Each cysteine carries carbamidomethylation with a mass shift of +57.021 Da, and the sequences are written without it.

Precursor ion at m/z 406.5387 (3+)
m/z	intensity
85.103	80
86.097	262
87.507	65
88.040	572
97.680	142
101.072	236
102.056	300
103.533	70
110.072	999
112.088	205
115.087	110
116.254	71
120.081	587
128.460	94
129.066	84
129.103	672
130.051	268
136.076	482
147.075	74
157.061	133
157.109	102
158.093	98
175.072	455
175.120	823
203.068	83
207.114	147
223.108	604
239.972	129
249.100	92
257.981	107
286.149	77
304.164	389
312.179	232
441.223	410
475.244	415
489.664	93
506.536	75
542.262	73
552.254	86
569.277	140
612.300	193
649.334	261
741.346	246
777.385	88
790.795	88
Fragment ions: 175.12 [y1] | 304.16 [y2] | 441.22 [y3] | 569.28 [y4] | 649.33 [b5] | 777.39 [b6] | 157.11 [y1-H2O] | 158.09 [y1-NH3] | 286.15 [y2-H2O] | 552.25 [y4-NH3] | 223.11 [a2] | 86.10 [Imm-L/I] | 101.07 [Imm-Q] | 102.06 [Imm-E] | 110.07 [Imm-H] | 112.09 [Imm-R-NH3] | 136.08 [Imm-Y]
Peptide: SYRIEQHER
Conf.: almost certain
Cleavages seen: 4 of 8
Species: Leishmania tarentolae
Measured neutral mass: 1216.594 Da
Order not fixed by the main ion series: S1-E5

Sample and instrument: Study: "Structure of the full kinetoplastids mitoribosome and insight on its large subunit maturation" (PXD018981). The study covers Leishmania tarentolae and Trypanosoma cruzi cruzi. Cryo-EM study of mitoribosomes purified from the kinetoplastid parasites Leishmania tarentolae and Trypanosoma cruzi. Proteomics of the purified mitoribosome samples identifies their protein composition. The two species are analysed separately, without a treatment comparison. The digesting enzyme was trypsin. The peptides were measured on Q Exactive.